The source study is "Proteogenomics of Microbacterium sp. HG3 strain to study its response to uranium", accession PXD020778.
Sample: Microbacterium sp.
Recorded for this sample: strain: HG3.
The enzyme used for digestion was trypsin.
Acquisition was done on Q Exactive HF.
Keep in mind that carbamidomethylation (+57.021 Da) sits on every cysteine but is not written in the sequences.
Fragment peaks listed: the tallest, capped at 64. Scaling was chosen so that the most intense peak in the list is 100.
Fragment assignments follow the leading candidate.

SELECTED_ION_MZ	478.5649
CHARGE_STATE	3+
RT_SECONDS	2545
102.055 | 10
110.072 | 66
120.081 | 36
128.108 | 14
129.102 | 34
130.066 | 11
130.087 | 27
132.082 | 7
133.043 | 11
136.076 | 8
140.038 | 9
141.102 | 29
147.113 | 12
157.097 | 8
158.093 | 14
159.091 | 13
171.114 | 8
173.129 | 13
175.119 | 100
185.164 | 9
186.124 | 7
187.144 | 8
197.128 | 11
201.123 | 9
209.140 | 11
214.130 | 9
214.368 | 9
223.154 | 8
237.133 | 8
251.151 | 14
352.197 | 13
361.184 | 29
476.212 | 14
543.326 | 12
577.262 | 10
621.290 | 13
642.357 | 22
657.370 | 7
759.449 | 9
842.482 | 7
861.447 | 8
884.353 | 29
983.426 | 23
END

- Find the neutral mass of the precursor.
  1432.673 Da = 3 × (m/z − 1.00728).

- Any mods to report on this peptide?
  No, there is none to report.

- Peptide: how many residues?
  Peptide length = 12 residues.

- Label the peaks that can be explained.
  110.072 (immonium H); 120.081 (immonium F); 133.043 (immonium C(cam)); 158.093 (y1-17); 173.129 (a2); 175.119 (y1); 201.123 (b2); 209.140 (int. HV-28); 223.154 (int. LH-28); 237.133 (int. HV); 251.151 (int. LH); 352.197 (int. TLH); 361.184 (y3); 476.212 (y4); 577.262 (y5); 621.290 (b11-18^2); 884.353 (y7); 983.426 (y8)

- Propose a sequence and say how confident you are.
  VTLHVFCTDADR
Confidence: confident

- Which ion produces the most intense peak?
  Peak m/z 175.119 -> y1: the last residue (R), charge 1+.

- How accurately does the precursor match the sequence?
  The m/z should be 478.5662 in theory, so the error is -2.8 ppm.

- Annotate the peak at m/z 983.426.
  The peak at m/z 983.426 comes from y8, that is, the last 8 residues (VFCTDADR), charge 1+.

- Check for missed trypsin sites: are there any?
  Zero.